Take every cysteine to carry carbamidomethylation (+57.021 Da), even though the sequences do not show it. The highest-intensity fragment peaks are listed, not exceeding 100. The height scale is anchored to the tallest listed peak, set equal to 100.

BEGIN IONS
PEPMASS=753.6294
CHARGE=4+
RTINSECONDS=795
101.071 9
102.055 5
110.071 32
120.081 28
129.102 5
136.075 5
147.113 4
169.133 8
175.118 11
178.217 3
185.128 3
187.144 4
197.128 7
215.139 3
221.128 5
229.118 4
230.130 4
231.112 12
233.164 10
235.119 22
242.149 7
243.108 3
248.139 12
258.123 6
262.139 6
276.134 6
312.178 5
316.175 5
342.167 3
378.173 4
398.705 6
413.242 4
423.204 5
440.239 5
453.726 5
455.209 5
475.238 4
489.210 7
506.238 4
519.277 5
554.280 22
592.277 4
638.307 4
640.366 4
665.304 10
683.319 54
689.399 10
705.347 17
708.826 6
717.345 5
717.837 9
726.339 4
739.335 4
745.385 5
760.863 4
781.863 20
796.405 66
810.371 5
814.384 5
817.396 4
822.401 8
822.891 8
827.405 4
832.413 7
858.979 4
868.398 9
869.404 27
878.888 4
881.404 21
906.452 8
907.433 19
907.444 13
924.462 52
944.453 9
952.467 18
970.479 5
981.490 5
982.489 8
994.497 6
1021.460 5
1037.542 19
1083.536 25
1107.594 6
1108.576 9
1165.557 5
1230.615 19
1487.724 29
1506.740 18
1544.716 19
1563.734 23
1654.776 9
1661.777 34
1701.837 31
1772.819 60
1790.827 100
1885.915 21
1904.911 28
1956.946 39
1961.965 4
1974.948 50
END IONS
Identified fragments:
y1 +R: 175.118
y2 +H: 312.178
y3 +Q: 440.239
y4 +N: 554.280
y5 +E: 683.319
y5++: 342.167
y6 +I: 796.405
y6++: 398.705
y7 +Q: 924.462
y8 +L: 1037.542
y8++: 519.277
y9 +A: 1108.576
b2 +HP: 235.119
b5 +VEE: 592.277
b6 +L: 705.347
b12++: 717.837
b13++ +Q: 781.863
b14 +V: 1661.777
b15 +E: 1790.827
b16++ +L: 952.467
b17 +A: 1974.948
y3-NH3: 423.204
y5-H2O: 665.304
y7-H2O: 906.452
y7-NH3: 907.433
y7-H2O++: 453.726
b3-H2O: 316.175
b10-H2O: 1165.557
b12-H2O++: 708.826
b13-H2O: 1544.716
b14-H2O++: 822.401
b14-NH3++: 822.891
b15-H2O: 1772.819
b16-H2O: 1885.915
b17-H2O: 1956.946
internal PV-CO: 169.133
internal LA: 185.128
internal PV: 197.128
internal VE: 229.118
internal LQ: 242.149
internal NQ: 243.108
internal PVEE: 455.209
immonium Q: 101.071
immonium E: 102.055
immonium H: 110.071
immonium Y: 136.075
Best candidate: HPVEELLDSYHNQVELALQIENQHR (confident, 99%)
Elemental formula: C131H203N39O43; Bonds covered: 16 of 24; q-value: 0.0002

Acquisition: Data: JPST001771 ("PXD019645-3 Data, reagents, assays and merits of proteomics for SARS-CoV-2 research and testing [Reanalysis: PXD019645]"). The sample: material: cells. Protein cleavage by trypsin. Measured on Orbitrap Fusion Lumos.